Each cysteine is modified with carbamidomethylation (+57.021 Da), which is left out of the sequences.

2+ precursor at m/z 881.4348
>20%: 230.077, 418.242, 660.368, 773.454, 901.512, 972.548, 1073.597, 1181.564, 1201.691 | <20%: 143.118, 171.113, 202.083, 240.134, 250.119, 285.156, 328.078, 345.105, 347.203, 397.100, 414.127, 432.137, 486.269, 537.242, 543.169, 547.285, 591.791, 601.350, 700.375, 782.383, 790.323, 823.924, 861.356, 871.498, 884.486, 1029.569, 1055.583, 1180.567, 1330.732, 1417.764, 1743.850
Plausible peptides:
1. DNDSEKTAQIIEAART (0.99)
Modified residues: none
Molecular formula: C71H120N22O30
Monoisotopic mass: 1760.8541 Da
Error: +0.6 ppm
Source protein: Nucleolar protein 56 (nol-56, Q21276)
Position in protein: 241-256
Protein's organism: Caenorhabditis elegans
Stretches of unproven order: A14-T16
Marked peaks: 347.203 y3 | 418.242 y4 | 547.285 y5 | 660.368 y6 | 773.454 y7 | 901.512 y8 | 972.548 y9 | 1073.597 y10 | 1201.691 y11 | 601.350 y11(2+) | 1330.732 y12 | 1417.764 y13 | 823.924 y15(2+) | 230.077 b2 | 345.105 b3 | 432.137 b4 | 790.323 b7 | 861.356 b8 | 884.486 y8-17 | 1055.583 y10-18 | 328.078 b3-17 | 414.127 b4-18 | 543.169 b5-18 | 202.083 a2

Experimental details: Sample from Caenorhabditis elegans. Sample details: strain: syp-4::ha(ie29); gfp::cosa-1(meIs8); genotype: HA-tagged SYP-4, GFP-tagged COSA-1; material: meiotic nuclei from germline; time: young adult (48 hours after L1); medium: peptone-enriched nematode growth medium with E. coli OP50; treatment: bait: anti-HA antibody (SYP-4::HA); extract: anti-HA immunoprecipitation, in-gel digestion. Proteins were proteolysed with chymotrypsin.